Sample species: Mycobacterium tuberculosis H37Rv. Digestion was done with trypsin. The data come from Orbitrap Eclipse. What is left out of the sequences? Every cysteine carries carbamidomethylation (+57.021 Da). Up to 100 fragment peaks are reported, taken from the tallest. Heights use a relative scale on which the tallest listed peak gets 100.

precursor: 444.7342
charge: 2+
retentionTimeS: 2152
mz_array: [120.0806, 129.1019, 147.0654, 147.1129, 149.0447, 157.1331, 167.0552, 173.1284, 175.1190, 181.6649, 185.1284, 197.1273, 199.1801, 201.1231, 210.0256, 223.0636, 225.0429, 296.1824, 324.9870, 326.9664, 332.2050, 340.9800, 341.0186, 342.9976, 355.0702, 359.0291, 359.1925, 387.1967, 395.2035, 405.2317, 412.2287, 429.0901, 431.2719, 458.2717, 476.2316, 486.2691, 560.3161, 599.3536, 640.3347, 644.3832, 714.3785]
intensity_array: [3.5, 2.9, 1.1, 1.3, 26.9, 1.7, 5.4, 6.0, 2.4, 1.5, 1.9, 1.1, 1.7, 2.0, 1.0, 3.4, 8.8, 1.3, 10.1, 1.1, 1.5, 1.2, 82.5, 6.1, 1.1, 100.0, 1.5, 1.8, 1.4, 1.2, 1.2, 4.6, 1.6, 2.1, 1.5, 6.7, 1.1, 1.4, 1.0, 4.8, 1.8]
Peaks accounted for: 157.1331 a2, 175.1190 y1, 185.1284 b2, 412.2287 y4-64, 476.2316 y4
Top candidate: LAEVPM(ox)GR (confidence 90%)
PTMs: oxidation on M6 | Molecular formula: C37H65N11O12S | Error: +0.4 ppm | Explained intensity: 3% | Backbone bonds with an ion: 3 of 7 | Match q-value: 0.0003 | From protein: Uncharacterized oxidoreductase Rv1350 (fabG2, P9WGR9) | Measured neutral mass: 887.454 Da | Order not shown by the fragments: L1-A2, E3-V4, P5-G7